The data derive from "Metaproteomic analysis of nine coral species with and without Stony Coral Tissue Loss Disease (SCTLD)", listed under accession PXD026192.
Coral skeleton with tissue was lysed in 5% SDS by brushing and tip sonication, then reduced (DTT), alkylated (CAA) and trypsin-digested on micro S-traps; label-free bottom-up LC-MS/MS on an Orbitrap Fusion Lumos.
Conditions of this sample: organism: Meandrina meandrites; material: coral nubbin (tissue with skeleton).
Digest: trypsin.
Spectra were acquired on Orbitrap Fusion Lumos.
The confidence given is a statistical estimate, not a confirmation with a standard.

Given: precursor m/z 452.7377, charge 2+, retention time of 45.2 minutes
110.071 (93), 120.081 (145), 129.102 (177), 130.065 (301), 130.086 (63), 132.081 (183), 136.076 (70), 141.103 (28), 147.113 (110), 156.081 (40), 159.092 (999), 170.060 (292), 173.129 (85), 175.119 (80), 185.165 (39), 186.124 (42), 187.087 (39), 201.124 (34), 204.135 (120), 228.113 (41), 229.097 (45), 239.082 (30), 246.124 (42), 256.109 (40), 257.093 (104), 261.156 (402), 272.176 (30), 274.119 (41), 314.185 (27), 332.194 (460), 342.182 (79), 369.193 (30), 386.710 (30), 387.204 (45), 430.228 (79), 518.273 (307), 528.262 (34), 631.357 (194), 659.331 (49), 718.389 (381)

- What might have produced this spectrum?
  1. WSLWAGGK (confidence 0.99)

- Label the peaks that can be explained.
  147.113 (y1); 204.135 (y2); 261.156 (y3); 332.194 (y4); 518.273 (y5); 631.357 (y6); 718.389 (y7); 274.119 (b2); 387.204 (b3); 129.102 (y1-H2O); 130.086 (y1-NH3); 186.124 (y2-H2O); 314.185 (y4-H2O); 256.109 (b2-H2O); 369.193 (b3-H2O); 246.124 (a2); 173.129 (internal-SL-CO); 201.124 (internal-SL); 159.092 (immonium W)

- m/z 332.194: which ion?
  m/z 332.194 = y4; the last 4 residues (AGGK), charge 1+.